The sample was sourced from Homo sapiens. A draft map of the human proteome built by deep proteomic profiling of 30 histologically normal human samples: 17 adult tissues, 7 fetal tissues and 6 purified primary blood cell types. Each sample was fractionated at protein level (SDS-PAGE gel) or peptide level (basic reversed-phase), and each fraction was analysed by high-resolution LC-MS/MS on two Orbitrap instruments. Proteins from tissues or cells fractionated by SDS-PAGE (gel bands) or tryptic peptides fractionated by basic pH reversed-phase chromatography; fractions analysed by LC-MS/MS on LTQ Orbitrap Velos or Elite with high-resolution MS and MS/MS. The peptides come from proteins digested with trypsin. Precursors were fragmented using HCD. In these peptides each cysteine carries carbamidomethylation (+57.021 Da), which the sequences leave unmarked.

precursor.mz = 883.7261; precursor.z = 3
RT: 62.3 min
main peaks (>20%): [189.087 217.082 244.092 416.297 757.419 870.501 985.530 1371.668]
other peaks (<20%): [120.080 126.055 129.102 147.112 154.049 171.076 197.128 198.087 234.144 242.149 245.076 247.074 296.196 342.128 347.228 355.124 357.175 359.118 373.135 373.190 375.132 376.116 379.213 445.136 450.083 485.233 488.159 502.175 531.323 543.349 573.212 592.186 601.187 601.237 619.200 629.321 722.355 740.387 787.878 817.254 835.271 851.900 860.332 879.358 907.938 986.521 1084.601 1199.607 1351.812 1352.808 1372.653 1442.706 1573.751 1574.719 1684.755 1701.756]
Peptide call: SEMDENQ(+0.98)IQMAGDDVDLPEDLRK
Certainty: 0.45
Also possible: SEMDEN(+0.98)QIQMAGDDVDLPEDLRK (prob. 0.40); SEMDENQIQ(+0.98)MAGDDVDLPEDLRK (prob. 0.10)
Localization is not certain.
Matched peaks, assuming the first: y1 147.11 | y3 416.30 | y4 531.32 | y6 757.42 | y6++ 379.21 | y7 870.50 | y8 985.53 | y9 1084.60 | y10 1199.61 | y12 1371.67 | y13 1442.71 | y14 1573.75 | y16++ 907.94 | b2 217.08 | b5 592.19 | b7 835.27 | y1-H2O 129.10 | y6-NH3 740.39 | y15-NH3 1684.76 | b4-H2O 445.14 | b7-H2O 817.25 | a2 189.09 | IQ internal 242.15 | EN internal 244.09 | DE internal 245.08 | MD internal 247.07 | PED internal 342.13 | ENQ(+0.98)-H2O internal 355.12 | NQ(+0.98)I internal 357.18 | DEN internal 359.12 | ENQ(+0.98) internal 373.14 | IQM internal 373.19 | MAGD internal 375.13 | EMD internal 376.12 | NQ(+0.98)IQ internal 485.23 | DENQ(+0.98) internal 488.16